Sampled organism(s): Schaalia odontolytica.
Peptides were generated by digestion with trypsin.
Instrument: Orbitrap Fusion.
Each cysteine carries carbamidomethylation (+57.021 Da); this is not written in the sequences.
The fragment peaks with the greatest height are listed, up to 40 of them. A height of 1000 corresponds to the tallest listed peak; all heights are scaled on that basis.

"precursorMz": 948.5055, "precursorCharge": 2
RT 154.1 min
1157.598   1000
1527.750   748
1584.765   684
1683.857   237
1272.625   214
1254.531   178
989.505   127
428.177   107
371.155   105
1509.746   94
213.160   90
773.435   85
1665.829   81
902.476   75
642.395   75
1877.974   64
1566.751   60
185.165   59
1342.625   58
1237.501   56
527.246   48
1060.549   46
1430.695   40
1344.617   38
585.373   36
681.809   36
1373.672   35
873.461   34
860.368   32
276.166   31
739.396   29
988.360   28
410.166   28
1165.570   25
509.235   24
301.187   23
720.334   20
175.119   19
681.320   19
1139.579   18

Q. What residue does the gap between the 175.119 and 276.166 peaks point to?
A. Between the peaks lies a gap of 101.047, matching threonine (T), for which the residue mass is 101.048.

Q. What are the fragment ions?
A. 175.119 -> y1 +R, 276.166 -> y2 +T, 585.373 -> y5 +PVI, 642.395 -> y6 +G, 773.435 -> y7 +M, 902.476 -> y8 +E, 989.505 -> y9 +S, 1060.549 -> y10 +A, 1157.598 -> y11 +P, 1272.625 -> y12 +D, 1373.672 -> y13 +T, 1430.695 -> y14 +G, 1527.750 -> y15 +P, 1584.765 -> y16 +G, 1683.857 -> y17 +V, 213.160 -> b2 +IV, 739.396 -> b8, 1139.579 -> y11-H2O, 1509.746 -> y15-H2O, 1566.751 -> y16-H2O, 1665.829 -> y17-H2O, 185.165 -> a2, 371.155 -> internal PGTD

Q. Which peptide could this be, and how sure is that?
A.
1. IVVGPGTDPASEMGPVITR, fairly confident, 90%

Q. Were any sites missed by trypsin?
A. None present.